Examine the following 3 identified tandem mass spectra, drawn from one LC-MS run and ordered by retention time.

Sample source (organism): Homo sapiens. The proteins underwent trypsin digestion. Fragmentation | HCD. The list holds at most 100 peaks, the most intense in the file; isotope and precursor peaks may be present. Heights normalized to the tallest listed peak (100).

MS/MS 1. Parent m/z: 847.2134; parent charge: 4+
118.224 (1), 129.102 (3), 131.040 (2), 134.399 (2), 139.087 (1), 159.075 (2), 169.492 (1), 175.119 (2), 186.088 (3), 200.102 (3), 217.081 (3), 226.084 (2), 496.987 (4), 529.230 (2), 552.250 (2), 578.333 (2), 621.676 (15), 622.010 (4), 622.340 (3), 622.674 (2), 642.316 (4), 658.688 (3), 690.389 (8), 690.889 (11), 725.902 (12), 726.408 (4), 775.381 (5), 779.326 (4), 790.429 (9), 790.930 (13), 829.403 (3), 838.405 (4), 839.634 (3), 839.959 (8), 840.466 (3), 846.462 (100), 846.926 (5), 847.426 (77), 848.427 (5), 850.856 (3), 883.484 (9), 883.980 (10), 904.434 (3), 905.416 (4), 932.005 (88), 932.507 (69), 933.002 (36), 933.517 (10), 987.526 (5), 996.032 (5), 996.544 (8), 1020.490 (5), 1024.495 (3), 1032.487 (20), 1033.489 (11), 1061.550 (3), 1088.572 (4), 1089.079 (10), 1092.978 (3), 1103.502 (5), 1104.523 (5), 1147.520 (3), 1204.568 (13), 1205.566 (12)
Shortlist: {"KILAAQGQLSAQGGAQPSVEAPAAPRPTATQLTR picked at isotope +1": "90%"}
Matched intensity: 48% | Precursor neutral mass: 3384.824 Da (M+1 peak)
Peak annotations: 175.119: y1+ | 790.429: y7+ | 690.389: y13++ | 725.902: y14++ | 839.959: y16++ | 883.484: y17++ | 932.005: y18++ | 621.676: y18+++ | 996.032: y19++ | 1088.572: y22++ | 987.526: y19-NH3++ | 159.075: internal SA | 186.088: internal QG | 200.102: internal AQ | 622.010: y18+++ iso1 | 622.340: y18+++ iso2 | 622.674: y18+++ iso3 | 690.889: y13++ iso1 | 726.408: y14++ iso1 | 840.466: y16++ iso1 | 883.980: y17++ iso1 | 932.507: y18++ iso1 | 933.002: y18++ iso2 | 1089.079: y22++ iso1

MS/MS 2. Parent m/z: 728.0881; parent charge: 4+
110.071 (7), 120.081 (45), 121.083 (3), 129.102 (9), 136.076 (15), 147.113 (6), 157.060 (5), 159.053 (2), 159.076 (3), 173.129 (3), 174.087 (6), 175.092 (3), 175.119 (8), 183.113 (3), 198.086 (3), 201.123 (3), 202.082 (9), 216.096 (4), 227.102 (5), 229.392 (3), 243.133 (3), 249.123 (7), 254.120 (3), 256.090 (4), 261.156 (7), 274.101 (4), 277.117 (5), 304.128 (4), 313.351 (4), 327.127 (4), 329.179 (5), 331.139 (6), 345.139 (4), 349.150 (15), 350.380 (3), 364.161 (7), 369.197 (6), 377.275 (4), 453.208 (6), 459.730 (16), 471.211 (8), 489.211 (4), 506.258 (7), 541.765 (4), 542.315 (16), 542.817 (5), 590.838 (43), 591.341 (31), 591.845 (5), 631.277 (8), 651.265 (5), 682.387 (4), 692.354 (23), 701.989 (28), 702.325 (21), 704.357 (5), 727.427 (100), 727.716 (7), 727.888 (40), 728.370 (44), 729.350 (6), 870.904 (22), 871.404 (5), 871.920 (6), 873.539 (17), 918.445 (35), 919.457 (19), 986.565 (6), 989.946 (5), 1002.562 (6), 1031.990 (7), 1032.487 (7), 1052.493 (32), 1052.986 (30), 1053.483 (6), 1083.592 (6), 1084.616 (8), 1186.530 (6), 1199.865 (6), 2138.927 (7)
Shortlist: {"NSFEGSAIPEHPEFSTFNPESVHGHR": "90%"}
Error: +2.3 ppm | Matched intensity: 44% | Precursor neutral mass: 2908.323 Da
Peak annotations: 175.119: y1+ | 369.197: y3+ | 506.258: y4+ | 692.354: y6+ | 918.445: y8+ | 459.730: y8++ | 870.904: y15++ | 1052.493: y18++ | 701.989: y18+++ | 202.082: b2+ | 349.150: b3+ | 331.139: b3-H2O+ | 174.087: a2+ | 159.076: internal SA | 198.086: internal GSA-H2O | 216.096: internal GSA | 227.102: internal PE | 249.123: internal TF | 256.090: internal EGS-H2O | 274.101: internal EGS | 277.117: internal FE | 329.179: internal GSAI | 345.139: internal EGSA | 364.161: internal PEH | 453.208: internal ESVH | 110.071: immonium H | 120.081: immonium F | 121.083: immonium F iso1 | 702.325: y18+++ iso1 | 871.404: y15++ iso1 | 919.457: y8+ iso1 | 1052.986: y18++ iso1 | 1053.483: y18++ iso2

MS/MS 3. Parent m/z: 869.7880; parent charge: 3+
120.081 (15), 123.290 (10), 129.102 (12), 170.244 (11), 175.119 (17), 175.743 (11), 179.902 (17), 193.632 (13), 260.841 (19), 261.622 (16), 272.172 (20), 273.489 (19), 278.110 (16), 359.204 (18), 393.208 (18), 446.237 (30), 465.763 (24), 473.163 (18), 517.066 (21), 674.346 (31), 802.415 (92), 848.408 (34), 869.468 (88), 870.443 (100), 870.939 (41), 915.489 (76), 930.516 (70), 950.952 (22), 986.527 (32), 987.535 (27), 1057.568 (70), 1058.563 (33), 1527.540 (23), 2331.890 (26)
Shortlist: {"VPAHGQVLQVGFSTEAALQDLSSPR": "90%"}
Error: -1.2 ppm | Matched intensity: 42% | Precursor neutral mass: 2606.342 Da
Peak annotations: 175.119: y1+ | 272.172: y2+ | 359.204: y3+ | 446.237: y4+ | 674.346: y6+ | 915.489: y8+ | 986.527: y9+ | 1057.568: y10+ | 930.516: b9+ | 465.763: b9++ | 120.081: immonium F | 987.535: y9+ iso1 | 1058.563: y10+ iso1